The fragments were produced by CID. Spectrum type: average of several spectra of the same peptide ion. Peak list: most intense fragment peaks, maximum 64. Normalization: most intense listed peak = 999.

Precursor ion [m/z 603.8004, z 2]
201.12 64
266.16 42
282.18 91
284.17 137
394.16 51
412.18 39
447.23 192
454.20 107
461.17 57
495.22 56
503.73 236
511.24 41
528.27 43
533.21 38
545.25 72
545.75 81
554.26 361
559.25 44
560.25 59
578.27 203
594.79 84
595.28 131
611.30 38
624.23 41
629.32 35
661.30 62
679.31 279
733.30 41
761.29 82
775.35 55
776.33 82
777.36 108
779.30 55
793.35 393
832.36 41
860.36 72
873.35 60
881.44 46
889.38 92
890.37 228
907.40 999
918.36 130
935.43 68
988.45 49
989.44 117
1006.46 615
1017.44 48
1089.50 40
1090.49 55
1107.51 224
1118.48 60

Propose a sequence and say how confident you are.
VTVNNTMYHK, very high, 99%

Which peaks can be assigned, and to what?
b2 = 201.12, y2-H2O = 266.16, b3-H2O = 282.18, y2 = 284.17, y3 = 447.23, y7 2+ = 454.20, internal NNTM = 461.17, y8-NH3 2+ = 495.22, y8 2+ = 503.73, b5-NH3 = 511.24, b5 = 528.27, internal TMYH = 533.21, y9-H2O 2+ = 545.25, y9-NH3 2+ = 545.75, y9 2+ = 554.26, y4-H2O = 560.25, y4 = 578.27, precursor-H2O 2+ = 594.79, precursor-NH3 2+ = 595.28, b6-H2O = 611.30, b6 = 629.32, y5-H2O = 661.30, y5 = 679.31, y6-H2O = 775.35, y6-NH3 = 776.33, y6 = 793.35, y7-H2O = 889.38, y7-NH3 = 890.37, y7 = 907.40, y8-H2O = 988.45, y8-NH3 = 989.44, y8 = 1006.46, y9-H2O = 1089.50, y9 = 1107.51

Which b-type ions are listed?
b2, b5 and b6.